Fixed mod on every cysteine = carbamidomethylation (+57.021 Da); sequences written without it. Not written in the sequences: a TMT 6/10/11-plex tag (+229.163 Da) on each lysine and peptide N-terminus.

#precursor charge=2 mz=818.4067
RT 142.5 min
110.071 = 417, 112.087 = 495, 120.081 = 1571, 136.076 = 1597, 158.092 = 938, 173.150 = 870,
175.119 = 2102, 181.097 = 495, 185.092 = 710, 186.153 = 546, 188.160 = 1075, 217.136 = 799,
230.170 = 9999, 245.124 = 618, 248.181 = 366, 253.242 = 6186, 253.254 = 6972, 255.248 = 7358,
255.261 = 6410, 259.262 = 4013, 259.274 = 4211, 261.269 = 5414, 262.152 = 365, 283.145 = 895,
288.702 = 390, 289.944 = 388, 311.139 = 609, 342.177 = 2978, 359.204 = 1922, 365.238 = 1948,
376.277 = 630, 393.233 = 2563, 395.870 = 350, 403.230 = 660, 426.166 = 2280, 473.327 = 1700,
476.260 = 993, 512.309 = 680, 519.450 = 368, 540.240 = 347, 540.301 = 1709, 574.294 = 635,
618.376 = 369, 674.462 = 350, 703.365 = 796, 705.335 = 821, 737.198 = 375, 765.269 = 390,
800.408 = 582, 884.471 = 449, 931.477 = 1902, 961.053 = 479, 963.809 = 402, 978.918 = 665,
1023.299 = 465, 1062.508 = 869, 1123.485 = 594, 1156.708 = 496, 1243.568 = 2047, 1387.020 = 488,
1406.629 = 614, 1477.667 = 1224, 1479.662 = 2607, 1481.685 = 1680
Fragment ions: 175.119 [y1] | 262.152 [y2] | 359.204 [y3] | 574.294 [y5] | 705.335 [y6] | 1243.568 [y10] | 393.233 [b1] | 540.301 [b2] | 703.365 [b3] | 931.477 [b5] | 1062.508 [b6] | 158.092 [y1-NH3] | 245.124 [y2-NH3] | 342.177 [y3-NH3] | 800.408 [y7-H2O] | 540.240 [y9-NH3++] | 365.238 [a1] | 512.309 [a2] | 426.166 [internal FYD] | 112.087 [immonium R-NH3] | 120.081 [immonium F] | 136.076 [immonium Y] | 230.170 [cleaved tag]
Likeliest peptide: YFYDLMSQPSR
Confidence: 99%
Mods: only the fixed ones
Chemical formula: C72[13C]4H111N16[15N]O21S
Calculated mass: 1634.7966 Da
Precursor error: +1.4 ppm
Explained intensity: 38%
Bonds covered: 8 of 10
Protein: Glutathione S-transferase (MGAL_10B053610, A0A8B6ELX0)
Residues: 5-15
Taxon: Mytilus galloprovincialis
Precursor neutral mass: 1634.799 Da
Stretches of unproven order: D4-L5, S7-Q8

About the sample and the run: The origin of the sample is Mytilus galloprovincialis. The sample: material: oocytes; multiplexed conditions: seawater control, DMSO 1.5 M, ethylene glycol 1.5 M, each cryoprotectant with flash freezing or monitored slow freezing; fraction: 6. Protein cleavage by trypsin. Acquired on LTQ Orbitrap Elite.